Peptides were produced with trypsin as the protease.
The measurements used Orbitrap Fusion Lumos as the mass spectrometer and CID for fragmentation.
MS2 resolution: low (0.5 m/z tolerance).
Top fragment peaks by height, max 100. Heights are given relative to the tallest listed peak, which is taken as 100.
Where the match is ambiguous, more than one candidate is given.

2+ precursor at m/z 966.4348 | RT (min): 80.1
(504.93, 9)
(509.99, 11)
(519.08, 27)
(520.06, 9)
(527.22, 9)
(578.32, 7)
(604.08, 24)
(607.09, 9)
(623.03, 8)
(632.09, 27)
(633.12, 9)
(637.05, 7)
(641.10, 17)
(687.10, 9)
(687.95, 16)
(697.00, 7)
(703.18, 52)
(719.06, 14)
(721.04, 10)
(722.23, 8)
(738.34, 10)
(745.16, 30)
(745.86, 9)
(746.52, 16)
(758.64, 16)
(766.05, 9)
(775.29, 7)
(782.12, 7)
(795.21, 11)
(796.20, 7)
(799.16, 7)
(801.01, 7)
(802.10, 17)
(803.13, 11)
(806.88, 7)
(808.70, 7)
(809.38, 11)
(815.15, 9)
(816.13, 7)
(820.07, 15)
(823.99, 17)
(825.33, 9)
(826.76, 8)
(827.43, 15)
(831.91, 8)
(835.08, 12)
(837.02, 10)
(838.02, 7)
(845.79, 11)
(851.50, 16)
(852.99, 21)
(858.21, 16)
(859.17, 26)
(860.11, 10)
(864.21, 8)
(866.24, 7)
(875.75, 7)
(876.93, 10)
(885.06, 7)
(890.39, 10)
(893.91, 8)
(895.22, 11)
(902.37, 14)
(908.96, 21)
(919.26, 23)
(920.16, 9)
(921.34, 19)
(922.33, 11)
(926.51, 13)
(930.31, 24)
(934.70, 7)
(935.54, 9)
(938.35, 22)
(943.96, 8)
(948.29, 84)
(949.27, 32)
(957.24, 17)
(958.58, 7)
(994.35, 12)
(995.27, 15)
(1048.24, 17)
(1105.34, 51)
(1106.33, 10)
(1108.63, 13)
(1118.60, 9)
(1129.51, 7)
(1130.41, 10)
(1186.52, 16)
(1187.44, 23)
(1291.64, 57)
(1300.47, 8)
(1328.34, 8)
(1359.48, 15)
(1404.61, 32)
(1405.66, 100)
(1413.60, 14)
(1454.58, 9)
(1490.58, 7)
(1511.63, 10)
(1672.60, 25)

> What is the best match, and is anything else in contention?
FGESGYWGESLDVEASAK - confident, 99%

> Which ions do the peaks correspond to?
504.93 (y5), 604.08 (y6), 719.06 (y7), 919.26 (y9), 1048.24 (y10), 1105.34 (y11), 1291.64 (y12), 1454.58 (y13), 1511.63 (y14), 864.21 (y16^2+), 641.10 (b6), 1328.34 (b12), 623.03 (b6-H2O), 866.24 (b8-H2O), 995.27 (b9-H2O), 799.16 (a7), 957.24 (prec-H2O^2+), 920.16 (y9 isotope), 1106.33 (y11 isotope)

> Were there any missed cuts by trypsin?
Missed sites: 0.

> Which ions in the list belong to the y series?
y5, y6, y7, y9, y10, y11, y12, y13, y14 and y16.

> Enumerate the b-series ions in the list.
b6 and b12.